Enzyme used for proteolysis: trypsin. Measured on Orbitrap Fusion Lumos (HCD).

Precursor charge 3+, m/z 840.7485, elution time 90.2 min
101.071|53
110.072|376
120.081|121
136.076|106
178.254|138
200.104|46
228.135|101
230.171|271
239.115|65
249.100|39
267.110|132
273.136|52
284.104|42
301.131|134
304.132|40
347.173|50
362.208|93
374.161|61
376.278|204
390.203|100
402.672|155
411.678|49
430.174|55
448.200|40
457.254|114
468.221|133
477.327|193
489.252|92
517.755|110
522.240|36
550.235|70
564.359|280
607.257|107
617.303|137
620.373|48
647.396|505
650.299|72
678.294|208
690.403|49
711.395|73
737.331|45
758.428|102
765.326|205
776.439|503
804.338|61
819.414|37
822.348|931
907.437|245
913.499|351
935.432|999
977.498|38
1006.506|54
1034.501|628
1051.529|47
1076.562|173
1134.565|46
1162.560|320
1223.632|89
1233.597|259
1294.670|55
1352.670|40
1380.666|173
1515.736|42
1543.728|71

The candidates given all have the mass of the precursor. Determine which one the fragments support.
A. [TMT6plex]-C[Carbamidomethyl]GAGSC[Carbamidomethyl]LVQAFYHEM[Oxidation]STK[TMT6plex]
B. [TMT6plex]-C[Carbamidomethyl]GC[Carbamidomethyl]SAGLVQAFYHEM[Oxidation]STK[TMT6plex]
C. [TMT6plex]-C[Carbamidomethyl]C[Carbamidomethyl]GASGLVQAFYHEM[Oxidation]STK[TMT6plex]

The answer is [TMT6plex]-C[Carbamidomethyl]C[Carbamidomethyl]GASGLVQAFYHEM[Oxidation]STK[TMT6plex], option C. Per candidate, the matched b and y ions number 14 for A, 16 for B and 18 for C.

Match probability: 0.99
Marked peaks: 101.071: immonium Q; 110.072: immonium H; 120.081: immonium F; 136.076: immonium Y; 200.104: QA internal; 228.135: VQ internal; 230.171: tag ion; 239.115: HE-CO internal; 249.100: HE-H2O internal; 267.110: HE internal; 273.136: YH-CO internal; 301.131: YH internal; 347.173: QAF internal; 362.208: a1+; 376.278: y1+; 390.203: b1+; 430.174: YHE internal; 448.200: FYH internal; 457.254: y6-CH4SO++; 477.327: y2+; 489.252: y6++; 522.240: a2+; 550.235: b2+; 564.359: y3+; 607.257: b3+; 647.396: y4-CH4SO+; 650.299: a4+; 678.294: b4+; 711.395: y4+; 737.331: a5+; 765.326: b5+; 776.439: y5-CH4SO+; 804.338: b6-H2O+; 819.414: precursor-CH4SO+++; 822.348: b6+; 907.437: a7+; 913.499: y6-CH4SO+; 935.432: b7+; 977.498: y6+; 1006.506: a8+; 1034.501: b8+; 1076.562: y7-CH4SO+; 1134.565: a9+; 1162.560: b9+; 1223.632: y8-CH4SO+; 1233.597: b10+; 1294.670: y9-CH4SO+; 1352.670: a11+; 1380.666: b11+; 1515.736: a12+; 1543.728: b12+